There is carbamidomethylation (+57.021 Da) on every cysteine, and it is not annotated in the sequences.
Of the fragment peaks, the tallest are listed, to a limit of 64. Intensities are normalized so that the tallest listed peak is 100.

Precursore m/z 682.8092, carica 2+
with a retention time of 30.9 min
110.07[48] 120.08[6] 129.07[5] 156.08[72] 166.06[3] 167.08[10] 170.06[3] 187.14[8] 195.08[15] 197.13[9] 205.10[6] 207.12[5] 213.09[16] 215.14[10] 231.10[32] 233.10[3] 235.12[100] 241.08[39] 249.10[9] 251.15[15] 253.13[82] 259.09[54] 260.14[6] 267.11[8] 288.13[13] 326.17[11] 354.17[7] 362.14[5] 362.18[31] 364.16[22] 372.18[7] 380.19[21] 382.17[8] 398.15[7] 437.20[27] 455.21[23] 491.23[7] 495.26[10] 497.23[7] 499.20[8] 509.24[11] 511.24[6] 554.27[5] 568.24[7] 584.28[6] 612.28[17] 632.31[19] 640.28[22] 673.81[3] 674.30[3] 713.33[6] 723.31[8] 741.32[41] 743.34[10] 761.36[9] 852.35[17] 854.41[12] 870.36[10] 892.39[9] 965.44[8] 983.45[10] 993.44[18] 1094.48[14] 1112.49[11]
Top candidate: EEITMEHLEPH
Probability correct: 99%
Competing matches: none in contention
Modified residues: none | Molecular formula: C58H89N15O21S | Monoisotopic mass: 1363.6078 Da | Error: -2.9 ppm | Bonds covered: 9 of 10 | Taxon: Homo sapiens | Measured neutral mass: 1363.604 Da | Residues whose order the peaks leave open: none
Marked peaks:
  235.12 y2-H2O
  253.13 y2
  156.08 y1
  259.09 b2
  110.07 immonium H
  241.08 b2-H2O
  231.10 a2
  362.18 internal EHL-H2O
  455.21 b4-H2O
  364.16 y3-H2O
  380.19 internal EHL
  632.31 y5
  993.44 y8
  852.35 b7-H2O
  251.15 internal HL
  1094.48 b9-H2O
  509.24 internal EHLE
  1112.49 b9
  215.14 internal IT
  870.36 b7
  983.45 b8
  495.26 y4
  743.34 y6-H2O
  761.36 y6
  892.39 y7
  249.10 internal EH-H2O
  197.13 internal IT-H2O
  382.17 y3
  267.11 internal EH
  965.44 b8-H2O
  187.14 internal IT-CO
  499.20 internal TMEH
  497.23 y8 2+
  372.18 b3
  354.17 b3-H2O
  398.15 internal MEH
  511.24 internal MEHL
  205.10 internal TM-CO
  362.14 internal TME
  233.10 internal TM
  674.30 precursor-NH3 2+
  673.81 precursor-H2O 2+

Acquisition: The sample under study is from Homo sapiens. Peptides were fragmented with HCD.